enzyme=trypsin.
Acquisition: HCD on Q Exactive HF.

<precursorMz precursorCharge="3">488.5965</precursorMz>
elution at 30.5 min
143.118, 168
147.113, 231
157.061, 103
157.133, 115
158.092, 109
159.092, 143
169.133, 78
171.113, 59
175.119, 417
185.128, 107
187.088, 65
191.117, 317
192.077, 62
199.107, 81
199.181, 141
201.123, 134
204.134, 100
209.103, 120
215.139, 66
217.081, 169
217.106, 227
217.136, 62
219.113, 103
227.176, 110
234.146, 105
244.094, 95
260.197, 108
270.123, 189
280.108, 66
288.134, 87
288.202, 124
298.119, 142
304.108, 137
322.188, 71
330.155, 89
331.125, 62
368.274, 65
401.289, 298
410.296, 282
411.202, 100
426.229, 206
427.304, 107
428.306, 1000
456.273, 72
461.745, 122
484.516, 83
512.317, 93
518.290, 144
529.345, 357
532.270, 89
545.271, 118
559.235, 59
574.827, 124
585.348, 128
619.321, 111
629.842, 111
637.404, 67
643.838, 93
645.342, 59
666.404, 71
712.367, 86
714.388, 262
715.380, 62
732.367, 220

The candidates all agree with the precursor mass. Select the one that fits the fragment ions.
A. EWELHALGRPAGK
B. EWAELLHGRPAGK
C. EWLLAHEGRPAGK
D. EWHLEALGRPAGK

Answer C: EWLLAHEGRPAGK. How many b and y ions does each candidate match? 4 for A, 4 for B, 8 for C and 4 for D.

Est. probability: 99%
Peak assignments: 714.388 (y7) | 147.113 (y1) | 426.229 (y8^2) | 518.290 (y10^2) | 159.092 (immonium W) | 298.119 (b2-H2O) | 585.348 (y6) | 574.827 (y11^2) | 461.745 (y9^2) | 411.202 (b3-H2O) | 204.134 (y2) | 288.134 (a2)
Looks chimeric with: RWLYQRPQASHQLLR, 4+, precursor 488.77. Ions: 175.119 (y1) | 288.202 (y2) | 401.289 (y3) | 456.273 (b3) | 529.345 (y4) | 666.404 (y5)